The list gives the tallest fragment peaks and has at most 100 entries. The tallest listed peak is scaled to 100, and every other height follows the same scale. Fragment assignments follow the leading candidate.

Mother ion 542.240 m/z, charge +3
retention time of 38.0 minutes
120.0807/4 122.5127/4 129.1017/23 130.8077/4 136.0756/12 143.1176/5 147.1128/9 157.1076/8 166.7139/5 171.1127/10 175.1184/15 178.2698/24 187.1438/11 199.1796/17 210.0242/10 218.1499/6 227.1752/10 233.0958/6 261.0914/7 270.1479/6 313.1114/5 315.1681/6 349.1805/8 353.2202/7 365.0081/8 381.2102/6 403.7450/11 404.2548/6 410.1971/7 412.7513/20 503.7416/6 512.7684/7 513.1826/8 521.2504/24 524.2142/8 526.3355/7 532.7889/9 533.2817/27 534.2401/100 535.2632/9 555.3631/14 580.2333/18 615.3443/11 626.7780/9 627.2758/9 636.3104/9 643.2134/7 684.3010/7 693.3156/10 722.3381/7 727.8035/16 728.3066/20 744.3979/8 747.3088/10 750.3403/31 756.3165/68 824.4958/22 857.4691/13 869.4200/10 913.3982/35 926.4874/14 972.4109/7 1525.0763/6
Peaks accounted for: [(147.1128, "y1 +K"), (218.1499, "y2 +A"), (381.2102, "y3 +Y"), (869.4200, "y7"), (503.7416, "y8^2 +H"), (626.7780, "y10^2 +MD"), (727.8035, "y12^2 +SD"), (756.3165, "y13^2 +G"), (171.1127, "b2 +LG"), (129.1017, "y1-H2O"), (524.2142, "y4-NH3"), (747.3088, "y13-H2O^2"), (143.1176, "a2"), (136.0756, "Imm-Y"), (627.2758, "y10^2 M+1"), (728.3066, "y12^2 M+1")]
Candidate peptides:
- LGSDMDHLQSC[Carbamidomethyl]YAK: 0.99
Modifications: carbamidomethylation on C11 | Formula: C67H105N19O24S2 | Calculated monoisotopic mass: 1623.7021 Da | Share of listed intensity explained: 27% | Backbone bonds with an ion: 8 of 13 | Observed mass: 1623.698 Da

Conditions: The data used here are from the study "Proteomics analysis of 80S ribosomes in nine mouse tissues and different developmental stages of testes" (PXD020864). This one is from Mus musculus. The study profiles the protein composition of 80S monosomes purified from nine adult mouse tissues to look for tissue-specific ribosome heterogeneity. It also profiles testes at 1, 2, 3 and 4 weeks after birth to follow ribosome composition during testis development. Sample details: material: testis; time: 4 weeks postnatal; extract: 80S ribosome (monosome) proteins. Proteolysis: trypsin. The instrument was Orbitrap Fusion Lumos, and the fragmentation method was HCD.